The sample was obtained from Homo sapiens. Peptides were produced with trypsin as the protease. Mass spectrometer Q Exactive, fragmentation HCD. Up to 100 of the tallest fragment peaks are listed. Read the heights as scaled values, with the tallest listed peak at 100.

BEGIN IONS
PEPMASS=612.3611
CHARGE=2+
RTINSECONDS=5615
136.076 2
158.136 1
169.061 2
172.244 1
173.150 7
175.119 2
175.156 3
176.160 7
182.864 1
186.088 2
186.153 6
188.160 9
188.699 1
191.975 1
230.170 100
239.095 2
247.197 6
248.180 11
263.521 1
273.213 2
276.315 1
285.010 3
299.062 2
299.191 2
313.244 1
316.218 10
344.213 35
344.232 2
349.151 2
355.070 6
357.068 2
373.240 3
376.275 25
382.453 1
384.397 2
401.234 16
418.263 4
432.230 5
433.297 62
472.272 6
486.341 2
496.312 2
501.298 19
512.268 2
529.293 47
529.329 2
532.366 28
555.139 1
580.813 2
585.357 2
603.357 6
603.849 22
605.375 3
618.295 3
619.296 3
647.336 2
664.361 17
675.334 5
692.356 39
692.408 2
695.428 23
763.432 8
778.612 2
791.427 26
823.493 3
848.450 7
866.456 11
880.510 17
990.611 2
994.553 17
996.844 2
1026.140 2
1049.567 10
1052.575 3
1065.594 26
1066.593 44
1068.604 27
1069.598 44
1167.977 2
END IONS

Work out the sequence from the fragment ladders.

Precursor at m/z 612.3611 and 2+, hence neutral mass 1222.708 Da.

From the C-terminus, the y series, with water plus one proton (19.018) as its origin:
y1 376.275: +357.257 = K(+229.16)
y2 433.297: +57.022 = G
y3 532.366: +99.069 = V
y4 695.428: +163.062 = Y
y5 823.493: +128.065 = Q
y6 880.510: +57.017 = G
Intact peptide (MH+) less the final y ion: 343.20 = N with the terminal +229.16

With a proton (1.007) as the starting point, the b ladder from the N-terminus reads:
b1 344.213: +343.206 = N with the terminal +229.16
b2 401.234: +57.021 = G
b3 529.293: +128.059 = Q
b4 692.356: +163.063 = Y
b5 791.427: +99.071 = V
b6 848.450: +57.023 = G
Whole peptide (MH+, less water) minus the last b ion: 357.25 = K(+229.16)

Match = (tmt)-NGQYVGK(tmt), mass (calc.) = 1222.708 Da.

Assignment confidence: confident
Fragment annotation: imm(Y) (136.08), int. GQ (186.09), cleaved tag (230.17), a1 (316.22), b1 (344.21), int. GQY (349.15), a2 (373.24), y1 (376.28), b2 (401.23), y2 (433.30), a3 (501.30), b3-NH3 (512.27), b3 (529.29), y3 (532.37), p-H2O++ (603.36), p-NH3++ (603.85), a4 (664.36), b4-NH3 (675.33), b4 (692.36), y4 (695.43), a5 (763.43), b5 (791.43), y5 (823.49), b6 (848.45), y6 (880.51)